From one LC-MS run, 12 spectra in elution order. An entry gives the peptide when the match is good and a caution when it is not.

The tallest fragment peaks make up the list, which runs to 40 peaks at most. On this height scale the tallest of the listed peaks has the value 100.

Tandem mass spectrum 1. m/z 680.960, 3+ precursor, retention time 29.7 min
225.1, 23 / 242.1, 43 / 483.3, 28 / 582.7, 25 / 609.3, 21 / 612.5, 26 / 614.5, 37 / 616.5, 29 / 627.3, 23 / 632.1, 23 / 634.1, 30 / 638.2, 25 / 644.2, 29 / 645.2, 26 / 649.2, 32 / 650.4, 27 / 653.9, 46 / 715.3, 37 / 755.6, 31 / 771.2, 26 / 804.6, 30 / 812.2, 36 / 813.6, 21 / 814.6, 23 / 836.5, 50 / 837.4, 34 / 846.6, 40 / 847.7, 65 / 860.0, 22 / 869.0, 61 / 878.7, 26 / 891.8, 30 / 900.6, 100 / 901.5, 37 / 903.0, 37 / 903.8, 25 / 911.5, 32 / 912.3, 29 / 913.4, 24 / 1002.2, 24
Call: IQKLESDVSTQM(ox)EYC(cam)R plus a calcium ion in place of two protons (+37.947 Da), site not determined
Posterior probability: 0.40
Peak annotations: 225.1: b2-NH3, 242.1: b2, 483.3: b4, 612.5: b5, 614.5: y9²⁺, 715.3: y11²⁺, 812.2: y5, 814.6: b7, 836.5: y13²⁺, 900.6: y14²⁺

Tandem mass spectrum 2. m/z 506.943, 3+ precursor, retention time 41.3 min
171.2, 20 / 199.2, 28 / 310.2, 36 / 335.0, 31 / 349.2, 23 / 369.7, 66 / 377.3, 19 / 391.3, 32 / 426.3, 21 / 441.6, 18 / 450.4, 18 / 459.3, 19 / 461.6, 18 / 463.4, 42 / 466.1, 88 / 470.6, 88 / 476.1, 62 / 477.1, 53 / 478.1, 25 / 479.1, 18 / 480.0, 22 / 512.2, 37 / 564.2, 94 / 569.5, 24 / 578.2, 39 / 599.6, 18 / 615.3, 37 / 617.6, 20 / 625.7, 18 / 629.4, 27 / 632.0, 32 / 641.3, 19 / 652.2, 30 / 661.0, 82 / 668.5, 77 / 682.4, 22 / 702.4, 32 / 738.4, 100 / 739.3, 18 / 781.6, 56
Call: VVKLEVLC(pam)TQC(cam)R
Posterior probability: 0.90
From protein: 5'-nucleotidase ecto (NT5E, A0AC11AXC4)
Position in protein: 469-480
Organism: Ovis aries
Peak annotations: 171.2: a2, 199.2: b2, 335.0: b6²⁺, 369.7: y5²⁺, 391.3: b7²⁺, 426.3: y6²⁺, 463.4: y3, 476.1: y7²⁺, 564.2: y4, 569.5: b5, 661.0: y10²⁺, 668.5: b6, 738.4: y5, 739.3: y5 13C, 781.6: b7

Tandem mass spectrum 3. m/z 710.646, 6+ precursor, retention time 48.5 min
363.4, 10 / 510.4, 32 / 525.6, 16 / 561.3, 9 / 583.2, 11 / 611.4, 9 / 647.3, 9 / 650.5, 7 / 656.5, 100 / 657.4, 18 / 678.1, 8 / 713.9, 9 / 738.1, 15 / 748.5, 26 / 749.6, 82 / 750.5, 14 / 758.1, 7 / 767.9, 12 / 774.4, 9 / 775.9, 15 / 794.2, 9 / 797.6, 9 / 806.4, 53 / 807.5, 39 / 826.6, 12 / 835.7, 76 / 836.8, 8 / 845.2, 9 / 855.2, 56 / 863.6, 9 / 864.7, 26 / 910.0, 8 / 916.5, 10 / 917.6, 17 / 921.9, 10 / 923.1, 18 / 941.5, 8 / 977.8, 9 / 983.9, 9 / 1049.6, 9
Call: unidentified

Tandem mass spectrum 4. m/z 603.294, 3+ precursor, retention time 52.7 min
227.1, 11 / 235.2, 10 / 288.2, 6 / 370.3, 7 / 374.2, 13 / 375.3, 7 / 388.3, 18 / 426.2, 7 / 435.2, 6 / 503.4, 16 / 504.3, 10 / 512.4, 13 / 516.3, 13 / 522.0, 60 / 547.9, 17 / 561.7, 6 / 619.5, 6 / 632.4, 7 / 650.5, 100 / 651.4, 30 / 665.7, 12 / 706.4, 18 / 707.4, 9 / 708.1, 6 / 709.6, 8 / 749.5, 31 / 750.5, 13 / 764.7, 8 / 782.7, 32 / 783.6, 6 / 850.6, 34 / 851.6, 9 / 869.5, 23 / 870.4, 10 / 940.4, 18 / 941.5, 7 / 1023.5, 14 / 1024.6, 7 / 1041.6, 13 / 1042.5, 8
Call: EDPHAC(pam)YATVFDKLK
Posterior probability: 0.70
Peak annotations: 227.1: b2-H2O, 370.3: y3-H2O, 388.3: y3, 435.2: b7-H2O²⁺, 503.4: y4, 522.0: y13³⁺, 632.4: y5-H2O, 650.5: y5, 651.4: y5 13C, 665.7: y11²⁺, 706.4: b6-H2O, 707.4: b6-H2O 13C, 749.5: y6, 750.5: y6 13C, 782.7: y13²⁺, 850.6: y7, 851.6: y7 13C, 940.4: b8-H2O, 941.5: b8-H2O 13C

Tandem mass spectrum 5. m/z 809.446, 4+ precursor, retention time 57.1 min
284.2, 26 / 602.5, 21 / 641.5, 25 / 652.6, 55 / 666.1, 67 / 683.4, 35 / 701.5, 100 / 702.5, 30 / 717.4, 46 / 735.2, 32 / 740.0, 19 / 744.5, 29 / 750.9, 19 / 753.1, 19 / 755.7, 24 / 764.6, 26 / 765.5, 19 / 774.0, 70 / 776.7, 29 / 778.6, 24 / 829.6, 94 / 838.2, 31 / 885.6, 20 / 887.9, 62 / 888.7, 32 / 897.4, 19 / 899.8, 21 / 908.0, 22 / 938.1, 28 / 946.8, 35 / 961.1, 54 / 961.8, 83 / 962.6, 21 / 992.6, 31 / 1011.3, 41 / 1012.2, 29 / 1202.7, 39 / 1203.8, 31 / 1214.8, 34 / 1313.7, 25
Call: TTVLVKNEESLVFVQTDKPIYKPEQTVK isolated at M+1
Posterior probability: 0.75
Lower-ranked matches: TTVLVKNEESLVFVQ(deam)TDKPIYKPEQTVK 0.15
Peak annotations for the leading candidate: 284.2: b3-H2O, 641.5: y16³⁺, 666.1: y11²⁺, 683.4: y6-H2O, 701.5: y6, 702.5: y6 13C, 774.0: y13²⁺, 829.6: y7, 838.2: y14²⁺, 885.6: b8, 887.9: y15²⁺, 961.1: y16²⁺, 992.6: y8, 1202.7: y10, 1203.8: y10 13C, 1214.8: b11, 1313.7: b12

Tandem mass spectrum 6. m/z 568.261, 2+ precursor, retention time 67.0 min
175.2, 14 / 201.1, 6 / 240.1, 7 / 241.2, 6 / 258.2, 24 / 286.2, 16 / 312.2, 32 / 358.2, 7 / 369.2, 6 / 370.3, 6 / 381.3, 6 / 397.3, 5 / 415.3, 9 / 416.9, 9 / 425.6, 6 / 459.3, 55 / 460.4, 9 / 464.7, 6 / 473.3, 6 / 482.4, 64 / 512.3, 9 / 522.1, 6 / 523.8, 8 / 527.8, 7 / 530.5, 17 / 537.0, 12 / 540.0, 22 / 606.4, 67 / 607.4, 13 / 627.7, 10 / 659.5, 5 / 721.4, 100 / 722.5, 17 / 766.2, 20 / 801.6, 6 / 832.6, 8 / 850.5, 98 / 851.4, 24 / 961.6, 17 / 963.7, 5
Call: GN(deam)LEDFFHR
Posterior probability: 0.98
Peak annotations: 175.2: y1, 258.2: a3, 286.2: b3, 312.2: y2, 397.3: b4-H2O, 415.3: b4, 416.9: y6-H2O²⁺, 459.3: y3, 460.4: y3 13C, 482.4: y7²⁺, 512.3: b5-H2O, 540.0: y8²⁺, 606.4: y4, 607.4: y4 13C, 659.5: b6-H2O, 721.4: y5, 722.5: y5 13C, 850.5: y6, 851.4: y6 13C, 961.6: b8, 963.7: y7

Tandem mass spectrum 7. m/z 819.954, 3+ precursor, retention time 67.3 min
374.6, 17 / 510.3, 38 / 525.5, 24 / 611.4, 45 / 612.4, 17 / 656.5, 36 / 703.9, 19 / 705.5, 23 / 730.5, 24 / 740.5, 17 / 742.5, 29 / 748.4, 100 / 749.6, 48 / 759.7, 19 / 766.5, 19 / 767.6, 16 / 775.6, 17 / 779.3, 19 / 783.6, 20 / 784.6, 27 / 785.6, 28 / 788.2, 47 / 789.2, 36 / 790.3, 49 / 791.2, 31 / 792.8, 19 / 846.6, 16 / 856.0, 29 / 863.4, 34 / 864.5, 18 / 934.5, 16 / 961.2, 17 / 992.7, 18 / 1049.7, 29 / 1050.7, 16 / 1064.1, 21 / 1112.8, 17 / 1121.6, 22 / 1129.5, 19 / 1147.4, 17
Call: SEDGSDC(cam)GDADFDWDHTFSTR and a calcium ion in place of two protons (+37.947 Da), position not fixed by the fragments
Posterior probability: 0.90
Peak annotations: 510.3: y4, 525.5: y8²⁺, 611.4: y5, 612.4: y5 13C, 656.5: y10²⁺, 730.5: y6-H2O, 740.5: y12-H2O²⁺, 748.4: y6, 856.0: b15²⁺, 863.4: y7, 864.5: y7 13C, 961.2: b9, 1049.7: y8, 1050.7: y8 13C, 1064.1: y18²⁺, 1121.6: y19²⁺, 1147.4: b11

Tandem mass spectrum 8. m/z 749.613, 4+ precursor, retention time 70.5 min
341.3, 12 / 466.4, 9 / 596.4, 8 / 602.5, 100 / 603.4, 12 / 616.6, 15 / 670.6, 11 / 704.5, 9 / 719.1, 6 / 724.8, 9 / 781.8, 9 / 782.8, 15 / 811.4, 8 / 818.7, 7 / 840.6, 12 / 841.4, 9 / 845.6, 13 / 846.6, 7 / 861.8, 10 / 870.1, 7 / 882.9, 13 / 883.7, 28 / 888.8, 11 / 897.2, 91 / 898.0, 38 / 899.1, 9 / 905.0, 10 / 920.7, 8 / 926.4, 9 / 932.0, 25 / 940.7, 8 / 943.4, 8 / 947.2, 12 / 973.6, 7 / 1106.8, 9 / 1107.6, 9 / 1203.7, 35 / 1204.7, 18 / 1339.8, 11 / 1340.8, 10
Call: SHC(pam)IAEVDKDAVPENLPPLTADFAEDK
Posterior probability: 0.35
Peak annotations: 602.5: y11²⁺, 670.6: b12²⁺, 719.1: b13²⁺, 811.4: b7, 840.6: b15²⁺, 845.6: b23³⁺, 897.2: b16²⁺, 926.4: b8, 1106.8: y10, 1203.7: y11, 1204.7: y11 13C, 1339.8: b12, 1340.8: b12 13C

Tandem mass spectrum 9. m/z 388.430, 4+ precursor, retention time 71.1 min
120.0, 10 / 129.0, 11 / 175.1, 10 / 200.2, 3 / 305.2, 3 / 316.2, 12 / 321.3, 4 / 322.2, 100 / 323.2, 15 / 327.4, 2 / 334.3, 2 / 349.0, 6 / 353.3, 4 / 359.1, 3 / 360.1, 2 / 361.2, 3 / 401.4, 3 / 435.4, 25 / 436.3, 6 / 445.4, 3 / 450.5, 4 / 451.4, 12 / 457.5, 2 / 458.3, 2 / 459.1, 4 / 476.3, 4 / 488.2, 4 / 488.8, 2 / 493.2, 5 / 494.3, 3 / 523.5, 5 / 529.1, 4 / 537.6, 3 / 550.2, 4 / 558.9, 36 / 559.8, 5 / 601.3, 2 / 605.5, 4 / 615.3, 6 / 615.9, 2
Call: no peptide assigned

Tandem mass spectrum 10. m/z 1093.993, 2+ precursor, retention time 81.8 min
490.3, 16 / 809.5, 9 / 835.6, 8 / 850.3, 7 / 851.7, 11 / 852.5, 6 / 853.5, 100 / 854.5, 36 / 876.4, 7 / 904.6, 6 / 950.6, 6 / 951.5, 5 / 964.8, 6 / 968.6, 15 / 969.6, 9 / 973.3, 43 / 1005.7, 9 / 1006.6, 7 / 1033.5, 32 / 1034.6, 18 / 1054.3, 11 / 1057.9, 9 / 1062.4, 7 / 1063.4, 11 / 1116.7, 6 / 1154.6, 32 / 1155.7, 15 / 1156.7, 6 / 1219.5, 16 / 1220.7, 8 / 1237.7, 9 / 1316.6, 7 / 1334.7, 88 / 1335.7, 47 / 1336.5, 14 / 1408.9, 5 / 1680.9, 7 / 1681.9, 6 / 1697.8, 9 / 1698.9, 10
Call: IEIESFYEGEDFSETLTR plus a sodium ion in place of a proton (+21.982 Da), site not determined
Posterior probability: 0.40
Peak annotations: 490.3: y4, 835.6: y7-H2O, 853.5: y7, 854.5: y7 13C, 876.4: a7, 904.6: b7, 950.6: y8-H2O, 968.6: y8, 969.6: y8 13C, 1005.7: a8, 1033.5: b8, 1034.6: b8 13C, 1154.6: y10, 1155.7: y10 13C, 1219.5: b10, 1220.7: b10 13C, 1316.6: b11-H2O, 1334.7: b11, 1335.7: b11 13C, 1680.9: y14, 1681.9: y14 13C, 1697.8: b14, 1698.9: b14 13C

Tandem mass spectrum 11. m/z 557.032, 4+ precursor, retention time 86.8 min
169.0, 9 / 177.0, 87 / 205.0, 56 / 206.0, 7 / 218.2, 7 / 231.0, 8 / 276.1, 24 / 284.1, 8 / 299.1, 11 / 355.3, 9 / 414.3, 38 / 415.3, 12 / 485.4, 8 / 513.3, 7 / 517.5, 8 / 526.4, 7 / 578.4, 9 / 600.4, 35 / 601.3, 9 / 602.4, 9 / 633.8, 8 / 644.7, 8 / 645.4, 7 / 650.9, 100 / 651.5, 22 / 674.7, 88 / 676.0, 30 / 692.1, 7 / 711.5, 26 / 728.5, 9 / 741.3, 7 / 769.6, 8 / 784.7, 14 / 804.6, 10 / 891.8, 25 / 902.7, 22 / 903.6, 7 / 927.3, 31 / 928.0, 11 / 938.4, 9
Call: GFAPADVFVQWLQKGEPVAK + a calcium ion in place of two protons (+37.947 Da) (site open)
Posterior probability: 0.90
From protein: Ig mu chain C region (JEQ12_008126, A0A835ZX73)
Position in protein: 419-438
Organism: Ovis aries
Peak annotations: 177.0: a2, 205.0: b2, 218.2: y2, 276.1: b3, 299.1: y3-H2O or b6²⁺, 355.3: b4-H2O, 414.3: y4, 415.3: y4 13C, 485.4: y9²⁺, 526.4: y5-NH3, 578.4: y10²⁺, 600.4: y6, 601.3: y6 13C, 650.9: y17³⁺, 674.7: y18³⁺, 692.1: y12²⁺, 711.5: y7-NH3, 728.5: y7, 804.6: b14-H2O²⁺, 891.8: y15²⁺, 927.3: y16²⁺

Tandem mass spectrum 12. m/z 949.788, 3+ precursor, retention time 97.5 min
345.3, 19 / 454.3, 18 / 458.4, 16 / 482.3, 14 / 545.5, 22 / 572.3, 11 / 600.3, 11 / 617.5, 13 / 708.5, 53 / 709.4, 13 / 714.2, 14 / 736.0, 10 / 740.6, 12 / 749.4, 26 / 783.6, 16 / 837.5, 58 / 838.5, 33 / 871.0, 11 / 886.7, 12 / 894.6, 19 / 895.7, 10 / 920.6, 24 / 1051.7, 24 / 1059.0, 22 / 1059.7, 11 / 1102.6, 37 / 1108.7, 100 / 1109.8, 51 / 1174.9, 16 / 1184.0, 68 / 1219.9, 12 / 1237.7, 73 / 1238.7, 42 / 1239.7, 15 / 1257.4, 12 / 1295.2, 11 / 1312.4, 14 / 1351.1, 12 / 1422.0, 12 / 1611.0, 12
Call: YGGGFYSTQDTINAIEGLTEYSLLGR with a sodium ion in place of a proton (+21.982 Da) (unlocalised)
Posterior probability: 0.90
Peak annotations: 345.3: y3, 454.3: a5, 458.4: y4, 482.3: b5, 545.5: y5, 600.3: b11²⁺, 708.5: y6, 709.4: y6 13C, 714.2: b13²⁺, 740.6: b14-H2O²⁺, 749.4: b14²⁺, 837.5: y7, 838.5: y7 13C, 920.6: y8-H2O, 1051.7: y9, 1059.0: y19²⁺, 1108.7: y10, 1109.8: y10 13C, 1184.0: y21²⁺, 1237.7: y11, 1238.7: y11 13C, 1257.4: y22²⁺

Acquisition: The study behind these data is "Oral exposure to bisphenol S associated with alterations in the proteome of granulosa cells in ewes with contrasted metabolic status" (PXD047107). Sample species: Ovis aries. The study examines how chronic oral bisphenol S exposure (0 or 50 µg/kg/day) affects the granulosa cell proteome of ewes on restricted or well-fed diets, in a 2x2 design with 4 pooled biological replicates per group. Experimental condition: strain: Ile-de-France; material: granulosa cells from preovulatory follicles; fraction: gel band 1. Digestion was done with trypsin. Data were collected on LTQ Orbitrap Velos. Expect fragment mass errors of up to 0.5 m/z.